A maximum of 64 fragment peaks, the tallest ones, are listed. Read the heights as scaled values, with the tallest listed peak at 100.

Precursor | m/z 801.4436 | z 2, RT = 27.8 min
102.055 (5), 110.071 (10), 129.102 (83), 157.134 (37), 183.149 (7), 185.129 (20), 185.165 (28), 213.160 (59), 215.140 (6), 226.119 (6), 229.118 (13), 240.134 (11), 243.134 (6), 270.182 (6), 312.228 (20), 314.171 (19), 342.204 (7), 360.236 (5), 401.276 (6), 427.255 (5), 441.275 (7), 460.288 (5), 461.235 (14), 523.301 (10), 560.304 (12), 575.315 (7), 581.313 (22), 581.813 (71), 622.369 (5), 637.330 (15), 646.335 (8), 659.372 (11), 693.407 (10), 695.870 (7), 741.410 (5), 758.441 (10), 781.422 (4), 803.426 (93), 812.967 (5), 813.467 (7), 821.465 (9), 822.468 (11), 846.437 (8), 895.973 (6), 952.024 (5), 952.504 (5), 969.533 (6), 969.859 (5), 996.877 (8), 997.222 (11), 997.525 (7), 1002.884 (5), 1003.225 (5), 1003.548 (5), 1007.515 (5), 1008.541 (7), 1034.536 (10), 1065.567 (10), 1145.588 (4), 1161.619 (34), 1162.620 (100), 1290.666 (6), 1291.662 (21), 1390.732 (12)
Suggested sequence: VLVEPGWQAVYGRK, probability 99%
Modifications: none
Formula: C75H116N20O19
Calculated monoisotopic mass: 1600.8726 Da
Explained intensity: 33%
Cleavages seen: 8 of 13
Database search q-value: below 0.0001
Protein: DNA topoisomerase (Amuc_0898, B2UQJ6)
Stretches of unproven order: V1-L2, P5-W7, G12-K14
Labelled peaks: 129.102 = y1-H2O, 213.160 = b2, 1161.619 = y10, 185.165 = a2, 581.313 = y10++, 312.228 = b3, 637.330 = y11-NH3++, 523.301 = y4, 693.407 = y6, 821.465 = y7, 441.275 = b4, 342.204 = int LVE, 1290.666 = y11, 622.369 = y5, 360.236 = y3, 102.055 = immonium E, 781.422 = b7

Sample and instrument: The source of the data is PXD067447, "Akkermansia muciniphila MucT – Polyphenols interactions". The sample is from Akkermansia muciniphila ATCC BAA-835. The sample: strain: MucT (ATCC BAA-835); material: cells; medium: basal medium; treatment: vehicle control; time: 12 h. Proteins were subjected to digestion with trypsin. The spectra come from Orbitrap Exploris 480, and fragmentation was by HCD.